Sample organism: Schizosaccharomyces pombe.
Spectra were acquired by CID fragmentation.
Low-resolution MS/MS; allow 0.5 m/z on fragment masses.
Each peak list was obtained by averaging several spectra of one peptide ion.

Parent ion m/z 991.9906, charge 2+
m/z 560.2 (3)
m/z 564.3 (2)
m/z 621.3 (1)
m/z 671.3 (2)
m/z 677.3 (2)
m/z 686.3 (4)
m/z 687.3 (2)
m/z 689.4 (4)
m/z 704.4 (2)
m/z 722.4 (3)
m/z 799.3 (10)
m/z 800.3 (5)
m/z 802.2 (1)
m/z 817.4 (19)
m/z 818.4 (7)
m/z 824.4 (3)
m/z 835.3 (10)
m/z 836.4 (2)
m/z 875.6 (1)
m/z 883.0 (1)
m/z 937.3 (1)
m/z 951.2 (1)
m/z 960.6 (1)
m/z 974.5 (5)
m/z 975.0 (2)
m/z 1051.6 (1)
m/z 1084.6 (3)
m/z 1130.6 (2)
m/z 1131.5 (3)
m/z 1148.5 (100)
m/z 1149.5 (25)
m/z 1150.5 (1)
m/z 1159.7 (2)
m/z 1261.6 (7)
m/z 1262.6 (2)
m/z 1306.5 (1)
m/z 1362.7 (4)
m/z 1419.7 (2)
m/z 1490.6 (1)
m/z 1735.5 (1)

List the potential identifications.
1) SLYEQTIPNLM(+15.99)INSDTK, 0.99

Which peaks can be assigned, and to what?
1148.5 y10 | 1149.5 y10 iso1 | 817.4 b7-18 | 835.3 b7 | 1261.6 y11 | 1362.7 y12 | 824.4 y7 | 722.4 b6 | 1130.6 y10-18 | 1262.6 y11 iso1 | 704.4 b6-18 | 836.4 b7 iso1 | 677.3 y6 | 1419.7 b12 | 564.3 y5 | 621.3 b5

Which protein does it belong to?
Succinate--CoA ligase [ADP-forming] subunit alpha, mitochondrial (SPAC16E8.17c, O13750), residues 26 to 42.

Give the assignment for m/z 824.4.
The identity of the m/z 824.4 peak is y7: the last 7 residues (MINSDTK), charge 1+.